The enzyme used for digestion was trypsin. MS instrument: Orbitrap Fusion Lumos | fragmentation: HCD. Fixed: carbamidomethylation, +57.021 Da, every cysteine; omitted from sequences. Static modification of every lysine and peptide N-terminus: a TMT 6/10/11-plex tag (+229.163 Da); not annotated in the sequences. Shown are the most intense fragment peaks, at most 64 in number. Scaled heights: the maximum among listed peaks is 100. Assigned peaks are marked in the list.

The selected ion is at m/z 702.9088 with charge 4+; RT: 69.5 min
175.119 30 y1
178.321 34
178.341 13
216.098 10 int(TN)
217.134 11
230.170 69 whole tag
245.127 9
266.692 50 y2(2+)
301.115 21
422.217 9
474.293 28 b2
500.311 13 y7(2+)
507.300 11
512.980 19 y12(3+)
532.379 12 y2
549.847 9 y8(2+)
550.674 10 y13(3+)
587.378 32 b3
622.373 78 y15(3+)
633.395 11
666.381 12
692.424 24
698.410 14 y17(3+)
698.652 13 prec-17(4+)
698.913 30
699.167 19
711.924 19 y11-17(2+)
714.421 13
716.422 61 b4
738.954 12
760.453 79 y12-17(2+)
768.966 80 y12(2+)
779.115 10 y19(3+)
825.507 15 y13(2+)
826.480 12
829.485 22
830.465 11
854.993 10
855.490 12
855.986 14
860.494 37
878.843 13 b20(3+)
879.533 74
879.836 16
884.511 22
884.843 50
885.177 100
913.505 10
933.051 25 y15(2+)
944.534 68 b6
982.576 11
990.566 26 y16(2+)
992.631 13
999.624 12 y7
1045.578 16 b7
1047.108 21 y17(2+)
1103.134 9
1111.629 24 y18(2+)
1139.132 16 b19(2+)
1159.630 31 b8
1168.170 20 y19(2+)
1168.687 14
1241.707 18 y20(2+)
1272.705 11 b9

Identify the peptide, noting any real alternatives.
PFLELDTNLPANRVPAGLEKR
Confidence: 99%

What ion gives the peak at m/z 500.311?
At m/z 500.311 the ion is y7(2+), which denotes the last 7 residues (PAGLEKR), charge 2+.

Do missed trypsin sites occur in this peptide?
Yes: after R13 and K20 (2 in all).